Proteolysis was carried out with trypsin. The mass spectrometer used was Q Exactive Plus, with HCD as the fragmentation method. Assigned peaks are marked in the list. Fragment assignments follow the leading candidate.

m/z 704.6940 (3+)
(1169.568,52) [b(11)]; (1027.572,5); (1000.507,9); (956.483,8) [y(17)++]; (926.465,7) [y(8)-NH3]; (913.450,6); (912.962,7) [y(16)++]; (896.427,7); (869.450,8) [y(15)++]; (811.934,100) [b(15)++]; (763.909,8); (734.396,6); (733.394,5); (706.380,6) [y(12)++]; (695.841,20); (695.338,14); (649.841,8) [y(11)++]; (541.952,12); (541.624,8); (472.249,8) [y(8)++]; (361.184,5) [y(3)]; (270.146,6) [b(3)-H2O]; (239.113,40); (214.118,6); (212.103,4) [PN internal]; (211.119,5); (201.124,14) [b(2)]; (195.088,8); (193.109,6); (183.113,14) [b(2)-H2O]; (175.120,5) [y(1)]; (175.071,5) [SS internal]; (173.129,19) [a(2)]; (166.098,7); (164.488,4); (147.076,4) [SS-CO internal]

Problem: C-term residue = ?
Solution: Arginine, written R.

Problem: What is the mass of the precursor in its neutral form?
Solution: The neutral mass is 2111.060 Da, from (m/z − 1.00728) × 3.

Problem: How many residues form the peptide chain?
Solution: 19 residues long.

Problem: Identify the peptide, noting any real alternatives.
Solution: LSSSDPNLQNIPVRTEEGR
How sure: 99%

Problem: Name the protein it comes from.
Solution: DNA polymerase I (polA, A0A0H3CCK5), residues 700 to 718.

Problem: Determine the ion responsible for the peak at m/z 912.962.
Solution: The ion at m/z 912.962 is y(16)++, corresponding to the last 16 residues (SDPNLQNIPVRTEEGR), charge 2+.

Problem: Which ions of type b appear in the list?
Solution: b2, b11 and b15.

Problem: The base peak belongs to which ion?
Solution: It is b(15)++ at m/z 811.934: the first 15 residues (LSSSDPNLQNIPVRT), charge 2+.